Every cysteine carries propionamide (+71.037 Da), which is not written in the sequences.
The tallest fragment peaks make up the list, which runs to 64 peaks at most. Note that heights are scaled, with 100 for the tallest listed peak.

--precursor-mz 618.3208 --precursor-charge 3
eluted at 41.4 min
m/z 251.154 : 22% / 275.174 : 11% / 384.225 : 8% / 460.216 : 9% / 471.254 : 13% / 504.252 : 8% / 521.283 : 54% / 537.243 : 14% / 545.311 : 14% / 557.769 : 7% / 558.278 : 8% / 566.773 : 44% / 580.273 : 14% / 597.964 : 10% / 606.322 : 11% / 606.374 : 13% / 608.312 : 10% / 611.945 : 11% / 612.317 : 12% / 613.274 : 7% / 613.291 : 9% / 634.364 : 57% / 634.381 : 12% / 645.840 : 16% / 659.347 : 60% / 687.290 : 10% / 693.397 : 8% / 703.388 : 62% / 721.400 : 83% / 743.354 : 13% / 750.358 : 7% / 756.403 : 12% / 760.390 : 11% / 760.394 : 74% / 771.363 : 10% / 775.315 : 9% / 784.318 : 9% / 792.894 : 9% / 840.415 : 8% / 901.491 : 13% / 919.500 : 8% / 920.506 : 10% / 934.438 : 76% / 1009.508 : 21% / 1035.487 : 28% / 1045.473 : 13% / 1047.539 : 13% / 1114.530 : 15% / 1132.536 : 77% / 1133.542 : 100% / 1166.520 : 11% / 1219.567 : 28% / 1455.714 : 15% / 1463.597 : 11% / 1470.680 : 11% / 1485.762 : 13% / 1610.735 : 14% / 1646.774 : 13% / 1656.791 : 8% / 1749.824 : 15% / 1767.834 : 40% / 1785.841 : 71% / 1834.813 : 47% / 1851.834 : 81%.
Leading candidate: LHVGNISPTCTNQELR 99%
Theoretical neutral mass: 1851.9261 Da | Mass error: +7.8 ppm | Share of listed intensity explained: 57% | Backbone bonds with an ion: 9 of 15 | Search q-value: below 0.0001 | Source protein: RNA-binding protein 4B (RBM4B, Q9BQ04) | Taxon: Homo sapiens | Observed mass: 1851.941 Da
Assignments: y4 (545.311), y5 (659.347), y6 (760.394), y7 (934.438), y8 (1035.487), y9 (1132.536), y9²⁺ (566.773), y10 (1219.567), b2 (251.154), b5 (521.283), b6 (634.364), b7 (721.400), b9 (919.500), y9-H2O (1114.530), y9-H2O²⁺ (557.769), y14-H2O²⁺ (792.894), b5-NH3 (504.252), b7-H2O (703.388), b9-H2O (901.491), a6 (606.374), p-H2O³⁺ (612.317), internal VGNI (384.225), y9 M+1 (1133.542)

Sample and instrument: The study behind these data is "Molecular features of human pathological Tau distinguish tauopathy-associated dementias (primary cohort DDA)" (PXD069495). The sample was prepared from Homo sapiens. Conditions of this sample: material: cerebral cortex; clinical group: chronic traumatic encephalopathy; extract: sarkosyl-insoluble fraction. Digestion was done with trypsin. The spectra were recorded on timsTOF Pro.